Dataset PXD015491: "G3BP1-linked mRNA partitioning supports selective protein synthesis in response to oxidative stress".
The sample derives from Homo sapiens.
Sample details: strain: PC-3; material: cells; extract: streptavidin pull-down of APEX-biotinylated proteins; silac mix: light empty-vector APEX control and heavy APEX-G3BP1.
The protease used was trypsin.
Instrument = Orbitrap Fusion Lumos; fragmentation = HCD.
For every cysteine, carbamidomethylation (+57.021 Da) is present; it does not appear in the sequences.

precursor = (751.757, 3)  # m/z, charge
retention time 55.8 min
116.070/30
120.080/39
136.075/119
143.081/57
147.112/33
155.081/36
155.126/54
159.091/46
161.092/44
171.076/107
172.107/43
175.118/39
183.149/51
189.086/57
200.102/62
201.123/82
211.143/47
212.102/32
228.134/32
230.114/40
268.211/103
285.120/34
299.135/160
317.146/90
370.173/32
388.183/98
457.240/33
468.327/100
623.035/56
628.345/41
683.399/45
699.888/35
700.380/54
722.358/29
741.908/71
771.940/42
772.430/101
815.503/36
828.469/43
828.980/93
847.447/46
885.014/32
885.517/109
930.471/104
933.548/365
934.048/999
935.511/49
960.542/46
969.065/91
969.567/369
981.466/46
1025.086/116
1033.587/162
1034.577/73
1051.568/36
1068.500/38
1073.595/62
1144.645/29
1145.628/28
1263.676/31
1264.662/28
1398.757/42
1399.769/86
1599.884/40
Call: STQAPLIIR(+10)PDSGNPLDTVLK(+8) (99%)
Modifications: a heavy SILAC label on R9 and a heavy SILAC label on K21
Chemical formula: C86[13C]12H167N21[15N]6O32
Matched intensity: 33%
Bond coverage: 11 of 20
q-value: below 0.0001
Taxon: Homo sapiens
Stretches of unproven order: S1-T2, I8-R9, P10-D11, S12-D17, T18-V19
Fragment annotation: 155.126: y1; 268.211: y2; 468.327: y4; 1051.568: y10; 1263.676: y12; 771.940: y14 2+; 828.469: y15 2+; 885.014: y16 2+; 933.548: y17 2+; 969.065: y18 2+; 189.086: b2; 317.146: b3; 388.183: b4; 1033.587: y10-H2O; 1034.577: y10-NH3; 960.542: y18-NH3 2+; 171.076: b2-H2O; 299.135: b3-H2O; 370.173: b4-H2O; 161.092: a2